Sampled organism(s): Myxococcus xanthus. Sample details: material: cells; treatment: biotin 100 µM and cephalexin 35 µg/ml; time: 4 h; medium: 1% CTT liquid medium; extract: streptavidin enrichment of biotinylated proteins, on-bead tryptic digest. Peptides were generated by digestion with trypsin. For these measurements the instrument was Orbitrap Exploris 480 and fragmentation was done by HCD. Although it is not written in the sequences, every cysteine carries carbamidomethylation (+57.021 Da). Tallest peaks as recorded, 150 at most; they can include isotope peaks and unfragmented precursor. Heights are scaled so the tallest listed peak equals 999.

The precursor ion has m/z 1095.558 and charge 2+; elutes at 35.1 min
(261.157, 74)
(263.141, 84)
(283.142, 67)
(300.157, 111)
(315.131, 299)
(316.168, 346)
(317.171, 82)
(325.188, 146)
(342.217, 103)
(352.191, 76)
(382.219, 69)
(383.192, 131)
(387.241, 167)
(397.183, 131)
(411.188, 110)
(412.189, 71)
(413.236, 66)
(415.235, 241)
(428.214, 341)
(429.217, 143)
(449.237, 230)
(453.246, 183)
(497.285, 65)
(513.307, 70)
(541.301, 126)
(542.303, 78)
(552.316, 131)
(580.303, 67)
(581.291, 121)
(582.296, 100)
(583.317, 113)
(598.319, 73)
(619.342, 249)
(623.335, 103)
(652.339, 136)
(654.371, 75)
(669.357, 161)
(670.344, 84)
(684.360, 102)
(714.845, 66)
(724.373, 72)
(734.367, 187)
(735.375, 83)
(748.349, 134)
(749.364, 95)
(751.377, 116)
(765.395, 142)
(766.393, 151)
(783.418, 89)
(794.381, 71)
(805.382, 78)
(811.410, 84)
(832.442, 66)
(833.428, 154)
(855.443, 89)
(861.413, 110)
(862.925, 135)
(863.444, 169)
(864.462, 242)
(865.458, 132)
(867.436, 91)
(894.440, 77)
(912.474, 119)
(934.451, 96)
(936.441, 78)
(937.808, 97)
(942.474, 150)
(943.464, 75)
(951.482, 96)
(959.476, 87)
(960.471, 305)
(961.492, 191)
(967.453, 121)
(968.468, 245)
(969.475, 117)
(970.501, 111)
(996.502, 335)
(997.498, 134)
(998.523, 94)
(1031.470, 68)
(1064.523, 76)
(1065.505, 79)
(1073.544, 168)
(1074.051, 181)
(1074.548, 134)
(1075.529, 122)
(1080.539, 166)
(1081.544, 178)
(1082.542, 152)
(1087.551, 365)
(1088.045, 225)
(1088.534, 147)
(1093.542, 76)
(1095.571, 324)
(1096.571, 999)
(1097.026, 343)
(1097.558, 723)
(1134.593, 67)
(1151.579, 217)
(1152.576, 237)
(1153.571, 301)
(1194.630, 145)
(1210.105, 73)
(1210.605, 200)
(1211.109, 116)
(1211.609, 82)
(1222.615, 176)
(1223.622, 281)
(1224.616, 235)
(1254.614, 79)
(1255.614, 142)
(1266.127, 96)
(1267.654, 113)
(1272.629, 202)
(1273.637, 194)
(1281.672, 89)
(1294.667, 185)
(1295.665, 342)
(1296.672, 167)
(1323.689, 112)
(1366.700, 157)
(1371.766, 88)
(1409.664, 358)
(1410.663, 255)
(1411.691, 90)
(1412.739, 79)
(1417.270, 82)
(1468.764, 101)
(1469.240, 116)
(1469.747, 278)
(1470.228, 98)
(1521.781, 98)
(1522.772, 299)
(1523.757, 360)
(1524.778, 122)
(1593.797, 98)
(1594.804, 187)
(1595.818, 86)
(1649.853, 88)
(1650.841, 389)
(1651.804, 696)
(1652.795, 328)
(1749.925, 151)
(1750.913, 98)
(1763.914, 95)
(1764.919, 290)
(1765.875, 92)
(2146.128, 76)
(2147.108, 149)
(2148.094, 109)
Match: QDALLGALDAAALTDEGYGVAR (confidence 90%)
Share of listed intensity explained: 15%; Cleavages seen: 10 of 21; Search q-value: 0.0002
Identified fragments: 315.131 (b3); 411.188 (b4-NH3); 428.214 (b4); 429.217 (b4 M+1); 513.307 (a5); 541.301 (b5); 542.303 (b5 M+1); 581.291 (b6-NH3); 598.319 (b6); 652.339 (b7-NH3); 669.357 (b7); 751.377 (y7); 951.482 (b10-NH3); 967.453 (y9); 1080.539 (y10); 1081.544 (y10 M+1); 1082.542 (y10 M+2); 1151.579 (y11); 1152.576 (y11 M+1); 1153.571 (y11 M+2); 1222.615 (y12); 1521.781 (y15)